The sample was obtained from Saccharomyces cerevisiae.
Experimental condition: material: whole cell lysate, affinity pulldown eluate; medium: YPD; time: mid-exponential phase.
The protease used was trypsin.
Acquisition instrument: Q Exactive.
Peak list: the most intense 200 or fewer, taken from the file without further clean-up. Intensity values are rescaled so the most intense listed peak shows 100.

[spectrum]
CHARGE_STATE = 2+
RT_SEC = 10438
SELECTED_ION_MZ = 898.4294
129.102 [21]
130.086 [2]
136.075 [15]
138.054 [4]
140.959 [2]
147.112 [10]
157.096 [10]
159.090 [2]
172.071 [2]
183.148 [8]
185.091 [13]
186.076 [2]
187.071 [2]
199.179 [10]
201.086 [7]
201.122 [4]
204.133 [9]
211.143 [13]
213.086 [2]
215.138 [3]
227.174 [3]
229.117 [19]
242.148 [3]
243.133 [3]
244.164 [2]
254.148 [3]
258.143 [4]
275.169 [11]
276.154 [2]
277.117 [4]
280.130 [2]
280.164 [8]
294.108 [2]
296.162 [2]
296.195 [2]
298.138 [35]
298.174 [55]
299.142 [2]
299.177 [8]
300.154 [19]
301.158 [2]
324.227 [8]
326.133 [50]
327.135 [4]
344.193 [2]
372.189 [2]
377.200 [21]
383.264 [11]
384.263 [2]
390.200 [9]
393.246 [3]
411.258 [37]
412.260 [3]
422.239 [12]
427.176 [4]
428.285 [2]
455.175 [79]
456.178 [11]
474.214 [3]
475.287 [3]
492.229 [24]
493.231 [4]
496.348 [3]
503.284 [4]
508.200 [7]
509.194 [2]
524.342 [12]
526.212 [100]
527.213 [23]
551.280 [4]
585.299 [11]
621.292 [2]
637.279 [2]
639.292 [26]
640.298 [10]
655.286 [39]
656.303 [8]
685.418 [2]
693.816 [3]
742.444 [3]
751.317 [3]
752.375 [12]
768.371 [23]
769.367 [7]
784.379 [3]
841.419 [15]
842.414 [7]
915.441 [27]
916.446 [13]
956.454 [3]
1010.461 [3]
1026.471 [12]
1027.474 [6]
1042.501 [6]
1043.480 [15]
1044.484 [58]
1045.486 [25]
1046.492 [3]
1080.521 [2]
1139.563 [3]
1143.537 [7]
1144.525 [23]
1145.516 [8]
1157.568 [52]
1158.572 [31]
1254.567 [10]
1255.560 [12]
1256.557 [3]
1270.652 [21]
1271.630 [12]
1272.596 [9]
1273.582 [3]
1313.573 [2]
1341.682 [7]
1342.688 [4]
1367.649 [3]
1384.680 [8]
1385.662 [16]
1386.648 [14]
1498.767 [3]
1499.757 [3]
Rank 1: [Gln->pyro-Glu]-QDVEALIEFIYDTEK (0.90)
Modified residues: cyclisation to pyroglutamate on the N-terminus
Bond coverage: 12 of 14
Protein match: Fatty acid synthase subunit alpha (FAS2, P19097)
Taxon: Saccharomyces cerevisiae
Precursor neutral mass: 1794.844 Da
Fragment annotation:
129.102: y1-H2O
130.086: y1-NH3
136.075: imm. Y
147.112: y1
199.179: internal LI-CO
201.086: internal EA
201.122: internal VE-CO
215.138: internal IE-CO
227.174: internal LI
229.117: internal VE
243.133: internal IE
258.143: y2-H2O
276.154: y2
277.117: internal EF
298.138: a3
299.142: a3 iso1
300.154: internal VEA
301.158: internal VEA iso1
326.133: b3
327.135: b3 iso1
372.189: internal IEF-H2O
377.200: y3
390.200: internal IEF
427.176: a4
455.175: b4
456.178: b4 iso1
474.214: y4-H2O
492.229: y4
493.231: y4 iso1
503.284: internal LIEF
508.200: b5-H2O
526.212: b5
527.213: b5 iso1
637.279: y5-H2O
639.292: b6
640.298: b6 iso1
655.286: y5
752.375: b7
768.371: y6
915.441: y7
916.446: y7 iso1
1026.471: y8-H2O
1027.474: y8-H2O iso1
1044.484: y8
1045.486: y8 iso1
1046.492: y8 iso2
1139.563: y9-H2O
1157.568: y9
1158.572: y9 iso1
1270.652: y10
1341.682: y11
1342.688: y11 iso1